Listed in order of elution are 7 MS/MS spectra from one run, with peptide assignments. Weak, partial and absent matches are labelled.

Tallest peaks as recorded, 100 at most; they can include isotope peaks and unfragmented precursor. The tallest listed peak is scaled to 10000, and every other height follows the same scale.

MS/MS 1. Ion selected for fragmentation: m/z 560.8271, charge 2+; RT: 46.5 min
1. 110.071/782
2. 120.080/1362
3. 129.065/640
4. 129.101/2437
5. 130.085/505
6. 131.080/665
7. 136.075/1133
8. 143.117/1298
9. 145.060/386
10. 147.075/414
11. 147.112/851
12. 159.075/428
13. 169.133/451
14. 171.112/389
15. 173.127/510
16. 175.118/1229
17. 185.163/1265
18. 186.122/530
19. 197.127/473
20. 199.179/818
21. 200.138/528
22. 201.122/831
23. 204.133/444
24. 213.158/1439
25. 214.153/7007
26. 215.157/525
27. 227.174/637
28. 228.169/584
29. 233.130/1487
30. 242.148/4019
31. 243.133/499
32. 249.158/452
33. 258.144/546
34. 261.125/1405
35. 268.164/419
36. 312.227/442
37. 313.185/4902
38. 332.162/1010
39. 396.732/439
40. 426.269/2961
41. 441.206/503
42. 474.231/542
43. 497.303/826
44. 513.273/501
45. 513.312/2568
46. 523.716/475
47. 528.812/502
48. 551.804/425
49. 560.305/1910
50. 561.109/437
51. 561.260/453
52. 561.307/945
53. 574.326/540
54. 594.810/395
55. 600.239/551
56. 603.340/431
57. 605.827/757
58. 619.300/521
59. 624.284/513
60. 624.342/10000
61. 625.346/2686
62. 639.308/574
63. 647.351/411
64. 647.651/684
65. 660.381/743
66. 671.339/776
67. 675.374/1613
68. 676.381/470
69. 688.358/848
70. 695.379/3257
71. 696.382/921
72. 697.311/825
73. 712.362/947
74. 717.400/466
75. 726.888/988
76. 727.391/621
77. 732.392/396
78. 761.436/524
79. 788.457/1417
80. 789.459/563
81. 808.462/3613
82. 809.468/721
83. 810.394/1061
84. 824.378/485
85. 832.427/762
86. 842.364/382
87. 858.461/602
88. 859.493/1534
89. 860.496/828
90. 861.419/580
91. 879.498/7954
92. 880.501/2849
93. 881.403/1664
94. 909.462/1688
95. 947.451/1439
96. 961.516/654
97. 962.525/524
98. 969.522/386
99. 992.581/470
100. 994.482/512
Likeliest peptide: (cam)-ALALAPGPPTR
Conf.: 85%
Protein: Microtubule-associated protein 1A (MAP1A, P78559)
Assignments: 129.065: b1, 175.118: y1, 214.153: a2, 215.157: a2 13C, 242.148: b2, 313.185: b3, 426.269: b4, 497.303: b5, 624.342: y6, 625.346: y6 13C, 695.379: y7, 696.382: y7 13C, 808.462: y8, 809.468: y8 13C, 879.498: y9, 880.501: y9 13C, 992.581: y10

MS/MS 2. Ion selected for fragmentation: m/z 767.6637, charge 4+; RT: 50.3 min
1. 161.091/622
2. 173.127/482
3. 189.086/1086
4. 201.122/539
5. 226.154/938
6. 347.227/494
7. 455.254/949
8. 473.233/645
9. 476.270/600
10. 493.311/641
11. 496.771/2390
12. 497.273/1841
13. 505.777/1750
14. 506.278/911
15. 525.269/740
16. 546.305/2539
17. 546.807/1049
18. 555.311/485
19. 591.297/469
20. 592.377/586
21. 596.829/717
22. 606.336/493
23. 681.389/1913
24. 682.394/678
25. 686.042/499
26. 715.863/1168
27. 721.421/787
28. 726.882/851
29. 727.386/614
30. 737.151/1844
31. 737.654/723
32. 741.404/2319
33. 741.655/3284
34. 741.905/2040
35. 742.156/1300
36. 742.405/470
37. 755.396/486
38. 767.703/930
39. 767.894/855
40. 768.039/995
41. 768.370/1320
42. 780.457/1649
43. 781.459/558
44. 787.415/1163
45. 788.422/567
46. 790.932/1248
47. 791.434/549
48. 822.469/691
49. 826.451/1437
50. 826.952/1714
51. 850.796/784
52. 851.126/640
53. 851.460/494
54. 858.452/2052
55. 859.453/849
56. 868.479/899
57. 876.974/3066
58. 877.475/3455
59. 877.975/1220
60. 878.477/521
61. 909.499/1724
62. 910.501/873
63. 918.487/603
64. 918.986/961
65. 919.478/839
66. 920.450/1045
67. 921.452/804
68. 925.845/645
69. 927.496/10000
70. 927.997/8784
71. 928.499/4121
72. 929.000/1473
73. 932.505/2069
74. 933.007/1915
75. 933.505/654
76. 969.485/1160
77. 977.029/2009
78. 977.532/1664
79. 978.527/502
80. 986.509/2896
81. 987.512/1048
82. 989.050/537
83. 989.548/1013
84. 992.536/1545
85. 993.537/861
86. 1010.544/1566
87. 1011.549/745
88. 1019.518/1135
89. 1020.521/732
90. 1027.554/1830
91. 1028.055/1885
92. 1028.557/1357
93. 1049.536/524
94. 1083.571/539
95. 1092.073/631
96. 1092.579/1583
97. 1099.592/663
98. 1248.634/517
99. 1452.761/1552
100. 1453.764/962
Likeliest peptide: TSPKPAVVETVTTAKPQQIQALM(cam)DEVTK
Conf.: 35%
Assignments: 161.091: a2, 189.086: b2, 347.227: y3, 455.254: b9++, 473.233: y8-H2O++, 476.270: y4, 493.311: PKPAV internal, 496.771: b10-H2O++, 497.273: b10-H2O++ 13C, 505.777: b10++, 506.278: b10++ 13C, 546.305: b11-H2O++, 546.807: b11-H2O++ 13C, 555.311: b11++, 591.297: y5, 592.377: PKPAVV internal, 596.829: b12-H2O++, 681.389: b7, 682.394: b7 13C, 780.457: b8, 781.459: b8 13C, 826.451: b23+++, 868.479: b17++, 909.499: b9, 910.501: b9 13C, 932.505: b18++, 933.007: b18++ 13C, 933.505: b18++ 13C2, 989.050: b19++, 989.548: b19++ 13C, 992.536: b10-H2O, 993.537: b10-H2O 13C, 1010.544: b10, 1011.549: b10 13C, 1092.579: b11-NH3

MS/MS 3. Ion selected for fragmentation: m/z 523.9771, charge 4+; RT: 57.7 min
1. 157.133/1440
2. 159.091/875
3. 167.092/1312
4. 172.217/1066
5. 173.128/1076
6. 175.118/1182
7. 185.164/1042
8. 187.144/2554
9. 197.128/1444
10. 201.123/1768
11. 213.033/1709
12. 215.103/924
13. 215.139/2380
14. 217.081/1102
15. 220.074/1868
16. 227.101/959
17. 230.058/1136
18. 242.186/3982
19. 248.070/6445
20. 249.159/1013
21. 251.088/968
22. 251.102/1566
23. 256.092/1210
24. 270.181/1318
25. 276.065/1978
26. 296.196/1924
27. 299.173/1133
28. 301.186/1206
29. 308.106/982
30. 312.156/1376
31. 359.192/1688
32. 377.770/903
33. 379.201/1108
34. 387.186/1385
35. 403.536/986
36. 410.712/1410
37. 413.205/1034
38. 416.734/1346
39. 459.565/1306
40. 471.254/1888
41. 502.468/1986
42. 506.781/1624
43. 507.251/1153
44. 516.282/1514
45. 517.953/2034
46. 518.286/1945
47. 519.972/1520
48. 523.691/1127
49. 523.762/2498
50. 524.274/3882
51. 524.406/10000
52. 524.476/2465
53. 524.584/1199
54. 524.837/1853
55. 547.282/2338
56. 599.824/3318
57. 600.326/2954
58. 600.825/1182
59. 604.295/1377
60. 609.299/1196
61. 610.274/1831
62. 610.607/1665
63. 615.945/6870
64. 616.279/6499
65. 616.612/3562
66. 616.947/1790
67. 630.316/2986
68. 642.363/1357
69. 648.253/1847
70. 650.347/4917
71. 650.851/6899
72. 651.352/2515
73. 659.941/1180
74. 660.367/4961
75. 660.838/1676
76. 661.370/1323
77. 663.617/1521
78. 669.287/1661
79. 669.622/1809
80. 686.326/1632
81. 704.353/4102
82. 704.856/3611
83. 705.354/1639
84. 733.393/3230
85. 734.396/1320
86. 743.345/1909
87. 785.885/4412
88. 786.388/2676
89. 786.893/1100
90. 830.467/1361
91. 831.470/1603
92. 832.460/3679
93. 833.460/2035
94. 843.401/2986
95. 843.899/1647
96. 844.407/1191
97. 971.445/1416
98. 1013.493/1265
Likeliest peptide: SC(cam)C(cam)DYSLH(cam)VDISEWHK
Conf.: 50%
Not ruled out: SC(cam)C(cam)DYSLHVDISEWH(cam)K (prob. 15%)
Too few site-determining ions to place the modification firmly.
Assignments, assuming the first: 159.091: immonium W, 220.074: a2, 230.058: b2-H2O, 248.070: b2, 507.251: y8++, 604.295: y9++, 615.945: y14+++, 616.279: y14+++ 13C, 616.612: y14+++ 13C2, 616.947: y14+++ 13C3, 660.838: y10++, 669.287: y15+++, 669.622: y15+++ 13C, 686.326: y5, 704.353: y11++, 704.856: y11++ 13C, 705.354: y11++ 13C2, 785.885: y12++, 786.388: y12++ 13C, 786.893: y12++ 13C2, 843.401: y13++, 843.899: y13++ 13C, 844.407: y13++ 13C2, 1013.493: y8

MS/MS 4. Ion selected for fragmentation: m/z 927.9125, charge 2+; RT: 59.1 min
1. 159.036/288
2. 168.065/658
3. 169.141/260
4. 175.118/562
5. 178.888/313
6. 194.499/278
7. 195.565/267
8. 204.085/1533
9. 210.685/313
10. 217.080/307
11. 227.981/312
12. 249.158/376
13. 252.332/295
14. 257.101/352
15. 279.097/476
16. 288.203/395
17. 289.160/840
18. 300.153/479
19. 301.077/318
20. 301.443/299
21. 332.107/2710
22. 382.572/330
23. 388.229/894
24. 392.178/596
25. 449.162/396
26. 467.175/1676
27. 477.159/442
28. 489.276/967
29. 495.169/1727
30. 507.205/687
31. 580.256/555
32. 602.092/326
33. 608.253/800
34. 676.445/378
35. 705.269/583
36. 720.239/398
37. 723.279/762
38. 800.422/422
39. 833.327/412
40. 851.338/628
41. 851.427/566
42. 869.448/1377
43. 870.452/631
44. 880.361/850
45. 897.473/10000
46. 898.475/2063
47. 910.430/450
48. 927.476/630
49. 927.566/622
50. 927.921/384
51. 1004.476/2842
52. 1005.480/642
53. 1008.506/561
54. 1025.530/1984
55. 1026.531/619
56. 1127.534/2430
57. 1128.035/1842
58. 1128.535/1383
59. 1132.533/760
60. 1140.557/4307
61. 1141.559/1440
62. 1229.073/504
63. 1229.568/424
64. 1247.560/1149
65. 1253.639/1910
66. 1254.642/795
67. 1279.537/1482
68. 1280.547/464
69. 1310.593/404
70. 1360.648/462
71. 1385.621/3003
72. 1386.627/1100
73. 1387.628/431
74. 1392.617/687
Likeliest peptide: TDDYLDQP(ox)C(cam)LETVNR
Conf.: 70%
Assignments: 175.118: y1, 217.080: b2, 289.160: y2, 332.107: b3, 388.229: y3, 392.178: DYL internal, 467.175: a4, 477.159: b4-H2O, 489.276: y4, 495.169: b4, 507.205: DDYL internal, 580.256: a5, 608.253: b5, 705.269: b6-H2O, 723.279: b6, 833.327: b7-H2O, 851.338: b7, 1004.476: y8, 1005.480: y8 13C, 1132.533: y9, 1247.560: y10, 1360.648: y11

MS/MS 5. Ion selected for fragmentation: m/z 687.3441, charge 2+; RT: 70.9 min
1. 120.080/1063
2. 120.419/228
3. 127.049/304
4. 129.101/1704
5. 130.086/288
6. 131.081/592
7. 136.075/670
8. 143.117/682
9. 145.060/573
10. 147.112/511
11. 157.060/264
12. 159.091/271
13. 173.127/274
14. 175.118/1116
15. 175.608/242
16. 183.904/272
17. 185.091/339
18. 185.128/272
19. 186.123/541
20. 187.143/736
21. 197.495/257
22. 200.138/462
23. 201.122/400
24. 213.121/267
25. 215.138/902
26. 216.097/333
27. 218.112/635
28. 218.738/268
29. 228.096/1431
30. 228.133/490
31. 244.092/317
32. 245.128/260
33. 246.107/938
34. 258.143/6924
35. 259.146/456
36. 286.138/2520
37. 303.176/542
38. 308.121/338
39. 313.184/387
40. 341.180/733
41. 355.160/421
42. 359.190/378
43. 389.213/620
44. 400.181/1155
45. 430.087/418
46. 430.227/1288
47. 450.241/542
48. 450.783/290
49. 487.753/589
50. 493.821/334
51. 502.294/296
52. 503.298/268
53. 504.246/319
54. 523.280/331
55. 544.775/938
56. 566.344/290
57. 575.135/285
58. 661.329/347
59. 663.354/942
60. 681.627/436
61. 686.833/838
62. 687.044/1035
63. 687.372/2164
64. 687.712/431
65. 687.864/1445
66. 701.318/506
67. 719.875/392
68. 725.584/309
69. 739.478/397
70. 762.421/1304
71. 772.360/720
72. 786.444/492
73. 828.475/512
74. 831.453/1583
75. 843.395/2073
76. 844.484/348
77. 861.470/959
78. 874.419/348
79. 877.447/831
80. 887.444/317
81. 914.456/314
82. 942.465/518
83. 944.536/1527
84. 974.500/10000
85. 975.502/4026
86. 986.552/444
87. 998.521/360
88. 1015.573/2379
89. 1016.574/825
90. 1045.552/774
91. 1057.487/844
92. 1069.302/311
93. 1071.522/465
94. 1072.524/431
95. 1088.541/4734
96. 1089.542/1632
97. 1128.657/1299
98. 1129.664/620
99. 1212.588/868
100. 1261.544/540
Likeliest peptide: (cam)-DLNPDVNVFQR
Conf.: 50%
Not ruled out: D(cam)LNPDVNVFQR (prob. 15%)
Too few site-determining ions to place the modification firmly.
Assignments, assuming the first: 120.080: immonium F, 145.060: a1, 175.118: y1, 200.138: LN-CO internal, 228.133: LN internal, 258.143: a2, 259.146: a2 13C, 286.138: b2, 303.176: y2, 313.184: VNV internal, 400.181: b3, 450.241: y3, 487.753: y8++, 544.775: y9++, 663.354: y5, 762.421: y6, 877.447: y7, 974.500: y8, 975.502: y8 13C, 1088.541: y9, 1089.542: y9 13C

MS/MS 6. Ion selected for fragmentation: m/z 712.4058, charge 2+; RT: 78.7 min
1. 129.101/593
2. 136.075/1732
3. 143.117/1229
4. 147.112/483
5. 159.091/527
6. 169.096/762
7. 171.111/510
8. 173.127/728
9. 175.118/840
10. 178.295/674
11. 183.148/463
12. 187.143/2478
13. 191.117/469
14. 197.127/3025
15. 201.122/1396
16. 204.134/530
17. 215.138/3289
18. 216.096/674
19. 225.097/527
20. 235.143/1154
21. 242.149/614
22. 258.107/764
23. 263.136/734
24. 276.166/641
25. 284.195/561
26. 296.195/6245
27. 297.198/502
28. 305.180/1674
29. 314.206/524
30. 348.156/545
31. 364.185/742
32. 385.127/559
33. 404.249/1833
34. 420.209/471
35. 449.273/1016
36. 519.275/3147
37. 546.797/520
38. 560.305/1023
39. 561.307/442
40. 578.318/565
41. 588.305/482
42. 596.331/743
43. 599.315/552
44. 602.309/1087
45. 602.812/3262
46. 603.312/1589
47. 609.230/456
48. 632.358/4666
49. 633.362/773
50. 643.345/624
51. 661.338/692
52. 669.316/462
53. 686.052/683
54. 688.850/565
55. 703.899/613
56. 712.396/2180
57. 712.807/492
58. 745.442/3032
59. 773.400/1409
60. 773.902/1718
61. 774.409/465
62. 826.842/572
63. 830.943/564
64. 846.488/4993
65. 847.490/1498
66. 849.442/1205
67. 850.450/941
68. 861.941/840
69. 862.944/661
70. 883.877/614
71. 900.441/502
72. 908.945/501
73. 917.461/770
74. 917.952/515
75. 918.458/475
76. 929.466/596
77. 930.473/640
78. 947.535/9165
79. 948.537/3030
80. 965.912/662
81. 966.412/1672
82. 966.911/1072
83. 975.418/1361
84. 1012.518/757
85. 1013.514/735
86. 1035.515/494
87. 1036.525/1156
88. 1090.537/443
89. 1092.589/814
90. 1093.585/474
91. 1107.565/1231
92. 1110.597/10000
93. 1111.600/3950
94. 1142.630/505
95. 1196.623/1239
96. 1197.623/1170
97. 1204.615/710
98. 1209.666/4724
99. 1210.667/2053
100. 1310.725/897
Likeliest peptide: unassigned

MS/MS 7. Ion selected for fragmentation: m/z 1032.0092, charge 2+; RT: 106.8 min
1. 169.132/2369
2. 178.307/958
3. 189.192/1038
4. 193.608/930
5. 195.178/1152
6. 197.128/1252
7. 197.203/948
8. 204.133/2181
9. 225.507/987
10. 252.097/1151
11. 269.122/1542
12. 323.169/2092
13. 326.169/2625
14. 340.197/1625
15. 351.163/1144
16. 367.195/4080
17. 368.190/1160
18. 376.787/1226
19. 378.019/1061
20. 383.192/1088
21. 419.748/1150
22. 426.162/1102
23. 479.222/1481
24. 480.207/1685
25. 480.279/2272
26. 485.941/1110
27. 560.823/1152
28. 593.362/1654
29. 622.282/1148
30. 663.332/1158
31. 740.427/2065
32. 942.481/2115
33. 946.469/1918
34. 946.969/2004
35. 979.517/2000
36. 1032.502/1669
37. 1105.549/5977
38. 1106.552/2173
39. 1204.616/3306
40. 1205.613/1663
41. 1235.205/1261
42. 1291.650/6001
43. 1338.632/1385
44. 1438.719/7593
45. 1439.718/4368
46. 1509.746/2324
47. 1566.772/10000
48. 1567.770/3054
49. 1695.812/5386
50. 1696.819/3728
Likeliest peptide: none found

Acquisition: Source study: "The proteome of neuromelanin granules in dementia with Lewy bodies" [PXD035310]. Species: Homo sapiens. Exploratory study of the proteome of neuromelanin granules and the surrounding substantia nigra tissue, isolated by laser microdissection from post-mortem brains of dementia with Lewy bodies cases and healthy controls. Global label-free data-dependent proteomics was validated by targeted parallel reaction monitoring. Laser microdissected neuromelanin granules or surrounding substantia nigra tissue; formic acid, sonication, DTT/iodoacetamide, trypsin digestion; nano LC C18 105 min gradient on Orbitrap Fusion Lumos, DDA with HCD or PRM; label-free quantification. Cleavage enzyme: trypsin. MS2 spectra: HCD, acquired on Orbitrap Fusion Lumos.